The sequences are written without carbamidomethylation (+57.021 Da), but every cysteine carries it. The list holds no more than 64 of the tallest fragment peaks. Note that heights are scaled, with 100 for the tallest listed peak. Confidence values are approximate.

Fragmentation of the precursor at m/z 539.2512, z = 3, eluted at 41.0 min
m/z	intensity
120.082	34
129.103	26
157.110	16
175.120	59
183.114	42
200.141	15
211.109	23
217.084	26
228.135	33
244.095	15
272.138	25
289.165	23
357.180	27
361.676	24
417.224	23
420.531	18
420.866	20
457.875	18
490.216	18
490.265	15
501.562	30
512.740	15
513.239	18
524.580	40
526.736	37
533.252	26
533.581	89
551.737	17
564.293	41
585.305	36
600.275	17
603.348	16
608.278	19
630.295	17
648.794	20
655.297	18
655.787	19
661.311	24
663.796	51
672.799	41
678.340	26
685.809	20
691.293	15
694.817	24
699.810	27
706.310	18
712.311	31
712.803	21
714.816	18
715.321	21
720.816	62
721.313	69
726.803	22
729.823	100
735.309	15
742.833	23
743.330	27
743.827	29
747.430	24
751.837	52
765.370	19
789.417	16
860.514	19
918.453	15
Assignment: LNELLETSNFQNR, carrying a calcium ion in place of two protons (+37.947 Da) at an undetermined site
Reliability: 90%
From protein: Proteasome activator complex subunit 3 isoform X1 (LOC113498463, A0A7E5W0X8); Residues: 40-52; Neutral mass: 1614.732 Da
Peaks accounted for:
imm. F 120.082
y1-18 157.110
y1 175.120
a2 200.141
b2-17 211.109
b2 228.135
y2-17 272.138
y2 289.165
b3 357.180
y3 417.224
y10(3+) 420.531
y10(3+) M+1 420.866
y12(3+) 501.562
precursor-18(3+) 533.252
precursor-17(3+) 533.581
y4 564.293
y10(2+) 630.295
y5-17 661.311
y5 678.340
y11-18(2+) 685.809
y11(2+) 694.817
y12-18(2+) 742.833
y12-17(2+) 743.330
y12-17(2+) M+1 743.827
y12(2+) 751.837
y6 765.370

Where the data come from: Species sampled: Trichoplusia ni. Sample details: strain: High Five cells; material: purified recombinant human UBR4/KCMF1/CALM1 complex with copurified insect proteins; extract: HisTrap affinity and size-exclusion purification. The proteins had been digested by trypsin. Acquired on Orbitrap Exploris 480 with HCD.